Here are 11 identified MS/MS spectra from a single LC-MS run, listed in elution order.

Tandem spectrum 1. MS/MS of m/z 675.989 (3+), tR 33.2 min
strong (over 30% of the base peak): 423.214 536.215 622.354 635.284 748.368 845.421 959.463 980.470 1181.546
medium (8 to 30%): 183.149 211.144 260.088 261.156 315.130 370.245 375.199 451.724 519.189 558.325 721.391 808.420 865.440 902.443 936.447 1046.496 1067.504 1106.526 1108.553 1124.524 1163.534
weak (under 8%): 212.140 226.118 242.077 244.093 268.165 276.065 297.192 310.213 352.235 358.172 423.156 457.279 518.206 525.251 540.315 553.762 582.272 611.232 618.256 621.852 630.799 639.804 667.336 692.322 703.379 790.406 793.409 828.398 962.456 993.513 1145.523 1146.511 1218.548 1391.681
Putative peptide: KIQSTYSGDSGGPLVC[+58.0055]NNK
Certainty: 90%
Fragment assignments: 183.15 -> int(PL-CO), 211.14 -> int(PL), 242.08 -> int(SGD-H2O), 260.09 -> int(SGD), 261.16 -> y_2, 268.17 -> int(GPL), 276.07 -> int(C[+58.0055]N), 310.21 -> int(PLV), 352.24 -> b_3-H2O, 358.17 -> y_3-NH3, 370.25 -> b_3, 375.20 -> y_3, 423.16 -> int(YSGD), 423.21 -> y_7++, 451.72 -> y_8++, 457.28 -> b_4, 518.21 -> y_4-H2O, 519.19 -> y_4-NH3, 525.25 -> b_10-H2O++, 536.22 -> y_4, 540.32 -> b_5-H2O, 553.76 -> b_11-H2O++, 558.33 -> b_5, 582.27 -> b_12-H2O++, 618.26 -> y_5-NH3, 630.80 -> b_13-H2O++, 635.28 -> y_5, 639.80 -> b_13++, 703.38 -> b_6-H2O, 721.39 -> b_6, 748.37 -> y_6, 790.41 -> b_7-H2O, 808.42 -> b_7, 828.40 -> y_7-NH3, 845.42 -> y_7, 865.44 -> b_8, 902.44 -> y_8, 959.46 -> y_9, 962.46 -> b_9-H2O, 980.47 -> b_9, 1046.50 -> y_10, 1067.50 -> b_10, 1124.52 -> b_11, 1163.53 -> b_12-H2O, 1181.55 -> b_12, 1218.55 -> y_12, 1391.68 -> b_14

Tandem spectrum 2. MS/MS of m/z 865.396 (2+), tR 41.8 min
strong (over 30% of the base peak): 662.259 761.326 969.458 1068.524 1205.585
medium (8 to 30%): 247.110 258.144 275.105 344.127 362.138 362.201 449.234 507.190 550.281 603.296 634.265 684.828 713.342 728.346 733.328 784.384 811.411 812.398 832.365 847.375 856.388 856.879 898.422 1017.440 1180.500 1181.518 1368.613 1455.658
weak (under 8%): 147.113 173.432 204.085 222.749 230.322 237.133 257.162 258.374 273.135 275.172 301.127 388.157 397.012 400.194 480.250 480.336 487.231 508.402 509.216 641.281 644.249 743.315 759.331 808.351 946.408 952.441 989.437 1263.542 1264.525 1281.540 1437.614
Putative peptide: C[+58.0055]LSYHVANAYTSSQK
Certainty: 90%
Fragment assignments: 147.11 -> y_1, 237.13 -> int(HV), 247.11 -> a_2, 257.16 -> y_2-H2O, 258.14 -> y_2-NH3, 273.14 -> int(YH-CO), 275.11 -> b_2, 275.17 -> y_2, 301.13 -> int(YH), 344.13 -> b_3-H2O, 362.14 -> b_3, 362.20 -> y_3, 388.16 -> int(SYH), 400.19 -> int(YHV), 449.23 -> y_4, 487.23 -> int(SYHV), 507.19 -> b_4-H2O, 509.22 -> b_9++, 550.28 -> y_5, 603.30 -> y_11++, 634.27 -> a_5, 641.28 -> b_11++, 644.25 -> b_5-H2O, 662.26 -> b_5, 684.83 -> y_12++, 713.34 -> y_6, 728.35 -> y_13++, 733.33 -> a_6, 743.32 -> b_6-H2O, 761.33 -> b_6, 784.38 -> y_7, 832.37 -> b_7, 856.39 -> parent-H2O++, 856.88 -> parent-NH3++, 898.42 -> y_8, 946.41 -> b_8, 952.44 -> y_9-NH3, 969.46 -> y_9, 989.44 -> a_9, 1017.44 -> b_9, 1068.52 -> y_10, 1180.50 -> b_10, 1181.52 -> b_10 isotope, 1205.59 -> y_11, 1263.54 -> b_11-H2O, 1264.53 -> b_11-NH3, 1281.54 -> b_11, 1437.61 -> b_13-H2O

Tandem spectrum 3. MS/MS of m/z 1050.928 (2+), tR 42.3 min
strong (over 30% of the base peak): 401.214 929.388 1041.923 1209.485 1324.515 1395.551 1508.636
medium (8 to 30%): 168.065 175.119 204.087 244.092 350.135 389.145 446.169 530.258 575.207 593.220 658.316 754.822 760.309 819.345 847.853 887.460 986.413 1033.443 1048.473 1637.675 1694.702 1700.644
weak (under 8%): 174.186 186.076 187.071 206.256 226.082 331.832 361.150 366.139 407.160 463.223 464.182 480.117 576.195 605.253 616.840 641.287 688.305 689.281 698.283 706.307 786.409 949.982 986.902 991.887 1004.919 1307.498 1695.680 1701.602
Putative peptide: ENYGELADC[+58.0055]C[+58.0055]TKQEPER
Certainty: 90%
Fragment assignments: 175.12 -> y_1, 187.07 -> int(GE), 226.08 -> b_2-H2O, 244.09 -> b_2, 350.14 -> int(YGE), 389.15 -> b_3-H2O, 401.21 -> y_3, 407.16 -> b_3, 446.17 -> b_4-H2O, 463.22 -> int(YGEL), 464.18 -> b_4, 530.26 -> y_4, 575.21 -> b_5-H2O, 576.20 -> b_5-NH3, 593.22 -> b_5, 605.25 -> y_9++, 641.29 -> y_5-NH3, 658.32 -> y_5, 689.28 -> b_6-NH3, 698.28 -> y_11++, 706.31 -> b_6, 754.82 -> y_12++, 760.31 -> b_7-NH3, 786.41 -> y_6, 819.35 -> y_13++, 847.85 -> y_14++, 887.46 -> y_7, 929.39 -> y_15++, 986.41 -> y_16++, 986.90 -> y_16++ isotope, 1041.92 -> parent-H2O++, 1048.47 -> y_8, 1209.49 -> y_9, 1307.50 -> y_10-NH3, 1324.52 -> y_10, 1395.55 -> y_11, 1508.64 -> y_12, 1637.68 -> y_13, 1694.70 -> y_14, 1695.68 -> y_14 isotope, 1700.64 -> b_14

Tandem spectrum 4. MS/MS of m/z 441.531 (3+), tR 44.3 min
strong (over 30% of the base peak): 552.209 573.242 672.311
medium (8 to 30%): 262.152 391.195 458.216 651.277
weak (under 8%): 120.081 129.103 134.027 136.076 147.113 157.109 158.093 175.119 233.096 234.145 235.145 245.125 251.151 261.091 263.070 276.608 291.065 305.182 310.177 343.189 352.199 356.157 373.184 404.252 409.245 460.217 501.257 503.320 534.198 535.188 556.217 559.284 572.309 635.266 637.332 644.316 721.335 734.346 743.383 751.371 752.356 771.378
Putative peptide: RWDDVVC[+58.0055]ESR
Certainty: 90%
Fragment assignments: 157.11 -> y_1-H2O, 158.09 -> y_1-NH3, 175.12 -> y_1, 233.10 -> int(VC[+58.0055]-CO), 245.13 -> y_2-NH3, 261.09 -> int(VC[+58.0055]), 262.15 -> y_2, 263.07 -> int(C[+58.0055]E-CO), 276.61 -> y_4++, 291.07 -> int(C[+58.0055]E), 343.19 -> b_2, 373.18 -> y_3-H2O, 391.20 -> y_3, 458.22 -> b_3, 534.20 -> y_4-H2O, 535.19 -> y_4-NH3, 552.21 -> y_4, 556.22 -> b_4-NH3, 573.24 -> b_4, 644.32 -> a_5, 651.28 -> y_5, 672.31 -> b_5, 743.38 -> a_6, 771.38 -> b_6

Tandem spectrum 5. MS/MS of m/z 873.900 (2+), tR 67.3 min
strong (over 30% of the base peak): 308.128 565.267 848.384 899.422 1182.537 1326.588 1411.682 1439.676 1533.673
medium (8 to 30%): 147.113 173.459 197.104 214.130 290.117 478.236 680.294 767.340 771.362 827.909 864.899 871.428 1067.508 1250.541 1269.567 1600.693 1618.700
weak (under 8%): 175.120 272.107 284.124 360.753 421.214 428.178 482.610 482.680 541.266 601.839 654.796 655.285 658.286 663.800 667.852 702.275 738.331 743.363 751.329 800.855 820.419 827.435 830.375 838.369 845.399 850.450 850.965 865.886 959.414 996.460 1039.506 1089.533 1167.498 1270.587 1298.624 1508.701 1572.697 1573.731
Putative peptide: GRPWC[+58.0055]LQPADSGLC[+58.0055]K
Certainty: 90%
Fragment assignments: 147.11 -> y_1, 197.10 -> b_2-NH3, 214.13 -> b_2, 284.12 -> int(PAD), 290.12 -> y_2-H2O, 308.13 -> y_2, 421.21 -> y_3, 428.18 -> int(PADSG), 478.24 -> y_4, 541.27 -> int(PADSGL), 565.27 -> y_5, 654.80 -> b_12-H2O++, 655.29 -> b_12-NH3++, 663.80 -> b_12++, 680.29 -> y_6, 743.36 -> a_6, 751.33 -> y_7, 767.34 -> y_13++, 771.36 -> b_6, 800.86 -> b_14++, 830.38 -> y_8-H2O, 845.40 -> y_14++, 848.38 -> y_8, 864.90 -> parent-H2O++, 871.43 -> a_7, 899.42 -> b_7, 959.41 -> y_9-NH3, 1039.51 -> a_9, 1067.51 -> b_9, 1089.53 -> y_10, 1182.54 -> b_10, 1250.54 -> y_11, 1269.57 -> b_11, 1270.59 -> b_11 isotope, 1326.59 -> b_12, 1411.68 -> a_13, 1439.68 -> b_13, 1533.67 -> y_13, 1572.70 -> a_14, 1600.69 -> b_14

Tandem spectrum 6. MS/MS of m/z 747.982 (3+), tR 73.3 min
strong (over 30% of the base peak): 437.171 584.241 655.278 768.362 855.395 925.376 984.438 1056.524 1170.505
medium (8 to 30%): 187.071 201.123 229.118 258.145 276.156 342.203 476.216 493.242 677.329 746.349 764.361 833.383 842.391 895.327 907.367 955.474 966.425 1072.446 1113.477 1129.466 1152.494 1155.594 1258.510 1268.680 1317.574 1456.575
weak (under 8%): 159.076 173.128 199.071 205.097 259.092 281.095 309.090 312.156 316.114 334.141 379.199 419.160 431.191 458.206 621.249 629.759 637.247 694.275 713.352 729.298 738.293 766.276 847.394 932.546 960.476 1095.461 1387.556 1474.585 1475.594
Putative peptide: KYSNPSSC[+58.0055]FGEESLAFC[+58.0055]EK
Certainty: 90%
Fragment assignments: 159.08 -> int(GE-CO), 173.13 -> int(SL-CO), 187.07 -> int(GE), 201.12 -> int(SL), 205.10 -> int(FG), 258.15 -> y_2-H2O, 259.09 -> int(EE), 276.16 -> y_2, 281.10 -> int(C[+58.0055]F-CO), 309.09 -> int(C[+58.0055]F), 316.11 -> int(GEE), 334.14 -> int(FGE), 379.20 -> b_3, 419.16 -> y_3-H2O, 437.17 -> y_3, 476.22 -> b_4-NH3, 493.24 -> b_4, 584.24 -> y_4, 621.25 -> b_11-NH3++, 629.76 -> b_11++, 655.28 -> y_5, 677.33 -> b_6, 694.28 -> b_12++, 746.35 -> b_7-H2O, 764.36 -> b_7, 768.36 -> y_6, 855.40 -> y_7, 907.37 -> b_8-H2O, 925.38 -> b_8, 966.43 -> y_8-H2O, 984.44 -> y_8, 1072.45 -> b_9, 1095.46 -> y_9-H2O, 1113.48 -> y_9, 1129.47 -> b_10, 1152.49 -> y_10-H2O, 1170.51 -> y_10, 1258.51 -> b_11, 1317.57 -> y_11, 1387.56 -> b_12, 1456.58 -> b_13-H2O, 1474.59 -> b_13, 1475.59 -> b_13 isotope
Likely interfering peptide: EVLVTIESSGTFSK [z=2] - 229.12 -> b_2, 342.20 -> b_3, 713.35 -> y_7, 842.39 -> y_8, 955.47 -> y_9, 1056.52 -> y_10, 1155.59 -> y_11, 1268.68 -> y_12

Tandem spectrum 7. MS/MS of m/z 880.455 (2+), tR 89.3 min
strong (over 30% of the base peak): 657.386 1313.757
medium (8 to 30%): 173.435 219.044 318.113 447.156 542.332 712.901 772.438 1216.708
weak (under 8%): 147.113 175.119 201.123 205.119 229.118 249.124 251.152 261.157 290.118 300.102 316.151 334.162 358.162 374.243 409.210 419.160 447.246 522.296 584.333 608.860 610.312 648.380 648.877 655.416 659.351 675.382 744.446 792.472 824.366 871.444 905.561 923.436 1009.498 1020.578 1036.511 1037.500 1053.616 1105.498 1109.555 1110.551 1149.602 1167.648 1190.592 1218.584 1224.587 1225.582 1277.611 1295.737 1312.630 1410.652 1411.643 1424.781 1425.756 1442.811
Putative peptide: C[+58.0055]GVEPPVDIHLPALNK
Certainty: 90%
Fragment assignments: 147.11 -> y_1, 201.12 -> int(VE-CO), 219.04 -> b_2, 229.12 -> int(VE), 251.15 -> int(IH), 261.16 -> y_2, 290.12 -> a_3, 300.10 -> b_3-H2O, 318.11 -> b_3, 374.24 -> y_3, 409.21 -> int(PPVD), 419.16 -> a_4, 447.16 -> b_4, 522.30 -> int(PPVDI), 542.33 -> y_5, 608.86 -> y_11++, 648.38 -> y_12-H2O++, 648.88 -> y_12-NH3++, 655.42 -> y_6, 657.39 -> y_12++, 659.35 -> int(PPVDIH), 675.38 -> int(PVDIHL), 712.90 -> y_13-H2O++, 792.47 -> y_7, 871.44 -> parent-H2O++, 905.56 -> y_8, 1020.58 -> y_9, 1105.50 -> b_10, 1190.59 -> a_11, 1216.71 -> y_11, 1218.58 -> b_11, 1295.74 -> y_12-H2O, 1313.76 -> y_12, 1424.78 -> y_13-H2O, 1442.81 -> y_13

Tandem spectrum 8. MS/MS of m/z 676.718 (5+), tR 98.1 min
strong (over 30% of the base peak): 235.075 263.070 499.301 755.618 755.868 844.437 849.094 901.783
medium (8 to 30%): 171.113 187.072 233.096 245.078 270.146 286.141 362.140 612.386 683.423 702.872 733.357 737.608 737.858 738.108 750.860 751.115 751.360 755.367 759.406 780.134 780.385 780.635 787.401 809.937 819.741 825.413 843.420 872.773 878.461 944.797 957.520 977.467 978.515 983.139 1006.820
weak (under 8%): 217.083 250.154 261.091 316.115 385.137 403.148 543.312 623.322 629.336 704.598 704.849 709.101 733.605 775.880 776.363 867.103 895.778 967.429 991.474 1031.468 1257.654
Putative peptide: TC[+58.0055]VADESAANC[+58.0055]DKSLHTLFGDKLC[+58.0055]AIPNLR
Certainty: 90%
Fragment assignments: 171.11 -> int(VA), 187.07 -> int(AD), 217.08 -> int(ES), 233.10 -> int(C[+58.0055]V-CO), 235.08 -> a_2, 245.08 -> int(DE), 250.15 -> y_4++, 261.09 -> int(C[+58.0055]V), 263.07 -> b_2, 286.14 -> int(VAD), 316.12 -> int(ADE), 362.14 -> b_3, 403.15 -> int(ADES), 499.30 -> y_4, 543.31 -> y_9++, 612.39 -> y_5, 629.34 -> y_11++, 683.42 -> y_6, 702.87 -> y_12++, 759.41 -> y_13++, 787.40 -> y_20+++, 809.94 -> y_14++, 825.41 -> y_21+++, 844.44 -> y_7, 849.09 -> y_22+++, 872.77 -> y_23+++, 878.46 -> y_15++, 901.78 -> y_24+++, 944.80 -> y_25+++, 957.52 -> y_8, 983.14 -> y_26+++, 1006.82 -> y_27+++, 1031.47 -> b_28+++

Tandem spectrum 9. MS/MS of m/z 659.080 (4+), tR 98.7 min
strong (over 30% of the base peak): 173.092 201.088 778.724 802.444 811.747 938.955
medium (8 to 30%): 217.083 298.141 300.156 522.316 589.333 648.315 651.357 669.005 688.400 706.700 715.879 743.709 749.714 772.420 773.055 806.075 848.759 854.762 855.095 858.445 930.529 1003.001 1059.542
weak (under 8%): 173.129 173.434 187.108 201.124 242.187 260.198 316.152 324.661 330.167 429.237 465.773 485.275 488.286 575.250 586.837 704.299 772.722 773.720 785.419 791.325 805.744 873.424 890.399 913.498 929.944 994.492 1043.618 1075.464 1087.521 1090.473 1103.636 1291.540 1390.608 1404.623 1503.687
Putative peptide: AEVSELKC[+58.0055]GDLEEELKNVTNNLK
Certainty: 90%
Fragment assignments: 173.09 -> a_2, 173.13 -> int(VT-CO), 187.11 -> int(VS), 201.09 -> b_2, 201.12 -> int(VT), 217.08 -> int(SE), 242.19 -> y_2-H2O, 260.20 -> y_2, 298.14 -> int(EVS-H2O), 300.16 -> b_3, 316.15 -> int(EVS), 330.17 -> int(SEL), 429.24 -> int(VSEL), 465.77 -> y_8++, 485.28 -> int(ELKN), 488.29 -> y_4, 522.32 -> y_9++, 586.84 -> y_10++, 589.33 -> y_5, 651.36 -> y_11++, 669.01 -> y_17+++, 688.40 -> y_6, 706.70 -> y_18+++, 715.88 -> y_12++, 749.71 -> y_19+++, 772.42 -> y_13++, 778.72 -> y_20+++, 785.42 -> y_7-NH3, 802.44 -> y_7, 811.75 -> y_21+++, 854.76 -> y_22+++, 855.10 -> y_22+++ isotope, 858.45 -> y_15++, 929.94 -> y_16-H2O++, 938.96 -> y_16++, 994.49 -> y_17-NH3++, 1003.00 -> y_17++, 1043.62 -> y_9, 1059.54 -> y_18++, 1090.47 -> b_10

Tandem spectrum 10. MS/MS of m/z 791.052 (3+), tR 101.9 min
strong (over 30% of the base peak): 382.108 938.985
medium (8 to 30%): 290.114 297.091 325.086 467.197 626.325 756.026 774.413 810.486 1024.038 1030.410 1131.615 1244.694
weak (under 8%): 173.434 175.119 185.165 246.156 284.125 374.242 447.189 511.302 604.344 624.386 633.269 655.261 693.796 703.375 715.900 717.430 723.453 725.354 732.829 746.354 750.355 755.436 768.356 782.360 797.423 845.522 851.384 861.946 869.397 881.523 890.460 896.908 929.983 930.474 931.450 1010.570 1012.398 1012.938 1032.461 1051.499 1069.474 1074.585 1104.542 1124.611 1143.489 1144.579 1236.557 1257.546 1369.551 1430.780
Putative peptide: YC[+58.0055]GLPGEYWLGNDKISQLTR
Certainty: 90%
Fragment assignments: 175.12 -> y_1, 284.13 -> int(PGE), 297.09 -> a_2, 325.09 -> b_2, 382.11 -> b_3, 447.19 -> int(PGEY), 604.34 -> y_5, 633.27 -> int(PGEYW), 715.90 -> y_12++, 717.43 -> y_6, 746.35 -> int(PGEYWL), 797.42 -> y_13++, 845.52 -> y_7, 861.95 -> y_14++, 890.46 -> y_15++, 929.98 -> y_16-H2O++, 930.47 -> y_16-NH3++, 938.99 -> y_16++, 1024.04 -> y_18++, 1074.59 -> y_9, 1104.54 -> y_19++, 1131.62 -> y_10, 1244.69 -> y_11, 1430.78 -> y_12

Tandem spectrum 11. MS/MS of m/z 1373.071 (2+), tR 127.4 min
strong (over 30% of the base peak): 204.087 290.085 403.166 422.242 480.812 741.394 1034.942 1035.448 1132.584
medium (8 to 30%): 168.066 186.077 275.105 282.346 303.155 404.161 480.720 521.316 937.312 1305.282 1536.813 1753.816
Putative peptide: LC[+58.0055]QLC[+58.0055]PGC[+58.0055]GC[+58.0055]SSTQPFFGYVGAFK
Certainty: 90%
Fragment assignments: 275.11 -> b_2, 290.09 -> int(C[+58.0055]Q), 403.17 -> b_3, 422.24 -> y_4, 521.32 -> y_5, 741.39 -> y_7, 1034.94 -> y_19++, 1035.45 -> y_19++ isotope, 1132.58 -> y_10, 1753.82 -> y_16

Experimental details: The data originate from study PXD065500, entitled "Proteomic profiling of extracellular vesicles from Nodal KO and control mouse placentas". The sample was prepared from Mus musculus. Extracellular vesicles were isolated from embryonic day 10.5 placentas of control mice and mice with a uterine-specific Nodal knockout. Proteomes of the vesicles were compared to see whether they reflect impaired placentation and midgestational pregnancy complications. Sample details: material: placental extracellular vesicles; time: embryonic day 10.5; extract: size exclusion chromatography EVs, gel band. Cleavage enzyme: trypsin. Instrument of acquisition: Orbitrap Fusion.